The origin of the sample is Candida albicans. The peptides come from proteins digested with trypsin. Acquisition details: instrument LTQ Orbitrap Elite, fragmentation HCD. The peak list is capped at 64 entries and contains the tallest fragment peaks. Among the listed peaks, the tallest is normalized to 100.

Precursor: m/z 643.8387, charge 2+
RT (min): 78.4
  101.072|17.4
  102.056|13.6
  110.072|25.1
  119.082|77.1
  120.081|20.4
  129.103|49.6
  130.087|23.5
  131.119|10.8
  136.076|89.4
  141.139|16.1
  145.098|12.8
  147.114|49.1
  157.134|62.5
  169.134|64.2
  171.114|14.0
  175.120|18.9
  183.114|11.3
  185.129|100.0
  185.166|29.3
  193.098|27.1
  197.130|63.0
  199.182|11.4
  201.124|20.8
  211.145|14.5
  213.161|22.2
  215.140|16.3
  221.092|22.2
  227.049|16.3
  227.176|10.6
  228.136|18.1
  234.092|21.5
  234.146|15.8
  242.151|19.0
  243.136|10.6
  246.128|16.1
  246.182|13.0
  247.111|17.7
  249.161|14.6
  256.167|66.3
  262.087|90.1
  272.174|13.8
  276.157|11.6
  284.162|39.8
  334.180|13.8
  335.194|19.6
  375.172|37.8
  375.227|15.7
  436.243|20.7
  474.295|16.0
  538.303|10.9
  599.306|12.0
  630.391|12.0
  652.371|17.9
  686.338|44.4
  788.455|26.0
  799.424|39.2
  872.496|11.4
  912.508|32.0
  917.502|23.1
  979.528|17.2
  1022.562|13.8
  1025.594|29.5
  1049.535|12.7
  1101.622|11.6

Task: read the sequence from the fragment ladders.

With m/z 643.8387 and charge 2+, the precursor has a neutral mass of 1285.663 Da.

y ions, from the C-terminus, starting at water plus a proton (19.018):
y1 147.114: +128.096 = K
y2 234.146: +87.032 = S
y3 335.194: +101.048 = T
y4 436.243: +101.049 = T
y5 599.306: +163.063 = Y
y6 686.338: +87.032 = S
y7 799.424: +113.086 = L/I
y8 912.508: +113.084 = L/I
y9 1025.594: +113.086 = L/I
Remainder from the last y ion to MH+: 261.08 = a gap consistent with C(+57.02) + T, or M(+15.99) + N

Stepping through the b ions from the N-terminus, beginning from a proton (1.007):
b2 262.087: +261.080 = a gap consistent with C(+57.02) + T, or M(+15.99) + N
b3 375.172: +113.085 = L/I

Reading, N- to C-terminus: [261.080 Da]LLLSYTTSK (unresolved stretches are given as masses). Leu and Ile weigh the same, so both are written L.

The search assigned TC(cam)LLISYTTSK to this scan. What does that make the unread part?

261.080 Da is TC(cam), whose residues add up to 261.078.
Whole peptide: calculated 1285.659 Da, measured 1285.663.

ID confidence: secure, 99%
Fragment ions:
m/z 147.114: y1
m/z 234.146: y2
m/z 335.194: y3
m/z 436.243: y4
m/z 599.306: y5
m/z 686.338: y6
m/z 799.424: y7
m/z 912.508: y8
m/z 1025.594: y9
m/z 262.087: b2
m/z 375.172: b3
m/z 129.103: y1-H2O
m/z 130.087: y1-NH3
m/z 234.092: a2
m/z 136.076: imm. Y
Probably mixed in: IAALESAGVVVEK [z=2] - b2 185.129, b3 256.167, y2 276.157, y3 375.227, y4 474.295, y8 788.455, y9 917.502, y11 1101.622